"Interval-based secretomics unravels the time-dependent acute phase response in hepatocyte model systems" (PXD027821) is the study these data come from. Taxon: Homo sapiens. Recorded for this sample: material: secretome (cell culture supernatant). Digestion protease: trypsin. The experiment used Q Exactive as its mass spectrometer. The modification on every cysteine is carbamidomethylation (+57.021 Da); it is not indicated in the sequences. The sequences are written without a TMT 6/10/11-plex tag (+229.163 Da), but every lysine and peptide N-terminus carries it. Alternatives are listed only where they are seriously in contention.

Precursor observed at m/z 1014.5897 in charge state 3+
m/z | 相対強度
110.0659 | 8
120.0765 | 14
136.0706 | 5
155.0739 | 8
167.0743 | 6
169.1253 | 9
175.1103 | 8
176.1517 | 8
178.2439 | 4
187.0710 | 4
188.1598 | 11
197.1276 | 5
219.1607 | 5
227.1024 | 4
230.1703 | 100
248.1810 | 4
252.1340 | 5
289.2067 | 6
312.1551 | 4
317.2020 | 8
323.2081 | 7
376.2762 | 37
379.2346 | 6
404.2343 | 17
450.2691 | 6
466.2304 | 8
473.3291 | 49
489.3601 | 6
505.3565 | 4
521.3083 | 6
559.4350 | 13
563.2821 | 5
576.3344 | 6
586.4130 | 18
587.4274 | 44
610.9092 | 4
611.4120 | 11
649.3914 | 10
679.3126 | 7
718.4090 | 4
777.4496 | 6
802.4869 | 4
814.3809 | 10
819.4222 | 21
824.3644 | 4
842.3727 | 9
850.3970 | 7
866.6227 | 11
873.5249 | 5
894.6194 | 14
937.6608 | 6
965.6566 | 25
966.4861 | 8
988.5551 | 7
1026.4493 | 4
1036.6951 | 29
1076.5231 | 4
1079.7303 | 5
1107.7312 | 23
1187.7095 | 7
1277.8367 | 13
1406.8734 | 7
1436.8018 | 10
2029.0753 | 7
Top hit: KPPLAAALGEAEPPGPVDATDLPK
Assignment confidence: 0.99
Other contenders: none
Molecular formula: C130[13C]12H232N29[15N]3O40 | Calculated mass: 3040.7417 Da | Error: +1.8 ppm | Bonds covered: 15 of 23 | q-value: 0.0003 | Source protein: Cyclin-K (CCNK, O75909) | Precursor neutral mass: 3040.747 Da | Stretches of unproven order: P2-L4, A11-E12, P13-V17, T20-D21
Ion assignments: 187.0710 (internal GE); 197.1276 (internal PV); 227.1024 (internal EP); 230.1703 (intact tag); 252.1340 (internal PPG); 312.1551 (internal PVD); 376.2762 (y_1); 379.2346 (internal PPLA); 450.2691 (internal PPLAA); 466.2304 (internal PGPVD); 473.3291 (y_2); 521.3083 (internal PPLAAA); 559.4350 (a_1); 563.2821 (internal PPGPVD); 586.4130 (y_3); 587.4274 (b_1); 610.9092 (b_8^2); 718.4090 (y_12^2); 802.4869 (y_5); 866.6227 (a_4); 873.5249 (y_6); 894.6194 (b_4); 937.6608 (a_5); 965.6566 (b_5); 988.5551 (y_7); 1036.6951 (b_6); 1079.7303 (a_7); 1107.7312 (b_7); 1277.8367 (b_9); 1406.8734 (b_10)